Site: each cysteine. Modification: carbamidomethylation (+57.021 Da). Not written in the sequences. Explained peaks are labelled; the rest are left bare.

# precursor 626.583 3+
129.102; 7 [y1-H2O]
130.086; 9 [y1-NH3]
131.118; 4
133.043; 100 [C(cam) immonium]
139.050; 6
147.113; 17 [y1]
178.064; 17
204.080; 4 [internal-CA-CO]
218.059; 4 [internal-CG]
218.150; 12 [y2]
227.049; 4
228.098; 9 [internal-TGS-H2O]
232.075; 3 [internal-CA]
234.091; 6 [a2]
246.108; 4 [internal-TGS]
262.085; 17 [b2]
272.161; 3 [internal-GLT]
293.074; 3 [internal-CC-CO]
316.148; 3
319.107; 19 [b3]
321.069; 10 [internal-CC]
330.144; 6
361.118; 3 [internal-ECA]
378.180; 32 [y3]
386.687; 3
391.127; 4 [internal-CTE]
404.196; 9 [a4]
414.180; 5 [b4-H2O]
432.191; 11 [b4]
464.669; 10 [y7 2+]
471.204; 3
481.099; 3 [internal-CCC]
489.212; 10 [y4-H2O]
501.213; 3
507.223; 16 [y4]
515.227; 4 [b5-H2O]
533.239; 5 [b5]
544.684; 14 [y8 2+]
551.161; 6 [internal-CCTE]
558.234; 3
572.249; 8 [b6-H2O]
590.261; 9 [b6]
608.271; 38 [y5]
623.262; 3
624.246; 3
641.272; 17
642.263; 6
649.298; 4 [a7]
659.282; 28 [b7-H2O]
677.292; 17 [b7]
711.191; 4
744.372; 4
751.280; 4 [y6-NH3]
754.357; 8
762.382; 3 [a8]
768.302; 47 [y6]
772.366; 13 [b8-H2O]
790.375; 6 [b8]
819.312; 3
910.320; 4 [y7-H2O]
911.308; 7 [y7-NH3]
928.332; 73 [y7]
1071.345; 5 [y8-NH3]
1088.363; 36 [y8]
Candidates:
#1 TCGLTGSLCCCTECAK (99%)
Modified residues: only the fixed ones
Theoretical neutral mass: 1876.7246 Da
Source protein: HECT-type E3 ubiquitin transferase (LOC113492745, A0A7E5VD20)
Residues whose order the peaks leave open: T1-C2

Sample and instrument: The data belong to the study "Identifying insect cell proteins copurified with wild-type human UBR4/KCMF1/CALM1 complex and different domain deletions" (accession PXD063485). Sample from Trichoplusia ni. Recorded for this sample: strain: High Five cells; material: purified recombinant human UBR4/KCMF1/CALM1 complex with copurified insect proteins; extract: HisTrap affinity and size-exclusion purification. The digesting enzyme was trypsin. Acquisition details: instrument Orbitrap Exploris 480, fragmentation HCD.